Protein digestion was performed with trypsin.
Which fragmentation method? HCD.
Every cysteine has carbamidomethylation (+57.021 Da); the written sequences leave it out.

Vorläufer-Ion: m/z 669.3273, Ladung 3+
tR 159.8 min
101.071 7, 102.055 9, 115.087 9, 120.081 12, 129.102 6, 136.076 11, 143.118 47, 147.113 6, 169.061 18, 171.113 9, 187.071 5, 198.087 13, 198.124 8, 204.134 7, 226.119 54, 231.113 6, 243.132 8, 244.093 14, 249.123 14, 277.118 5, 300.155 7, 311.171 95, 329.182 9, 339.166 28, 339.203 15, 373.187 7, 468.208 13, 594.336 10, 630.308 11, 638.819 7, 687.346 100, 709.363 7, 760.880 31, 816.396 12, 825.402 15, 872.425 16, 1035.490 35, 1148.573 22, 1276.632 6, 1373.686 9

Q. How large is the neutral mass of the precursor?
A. 2004.960 Da, found by subtracting 1.00728 from the m/z and multiplying the difference by 3.

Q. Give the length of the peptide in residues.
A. Residues: 17.

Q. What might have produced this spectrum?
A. EGGIEFPQIYYDRFSGK (confidence 99%)

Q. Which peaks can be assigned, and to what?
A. y11(2+) = 687.346; internal PQ = 226.119; internal GI-CO = 143.118; y8 = 1035.490; y12(2+) = 760.880; b4-H2O = 339.166; y9 = 1148.573; b2-H2O = 169.061; y7 = 872.425; internal PQI = 339.203; y13(2+) = 825.402; internal EF-CO = 249.123; b3 = 244.093; b5-H2O = 468.208; imm(F) = 120.081; y13-H2O(2+) = 816.396; imm(Y) = 136.076; y10-NH3(2+) = 630.308; y5 = 594.336; internal GI = 171.113; y11 = 1373.686; a1 = 102.055; internal PQ-CO = 198.124; internal IE = 243.132; y10(2+) = 638.819; y2 = 204.134; y6 = 709.363; internal FPQ = 373.187; internal GIE = 300.155; imm(Q) = 101.071; y1-H2O = 129.102; y10 = 1276.632; y1 = 147.113; b2 = 187.071; internal EF = 277.118

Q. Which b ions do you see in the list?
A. b2 and b3.

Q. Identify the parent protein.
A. Carotenoid-cleaving dioxygenase, mitochondrial (BCO2, Q9BYV7), residues 460 to 476.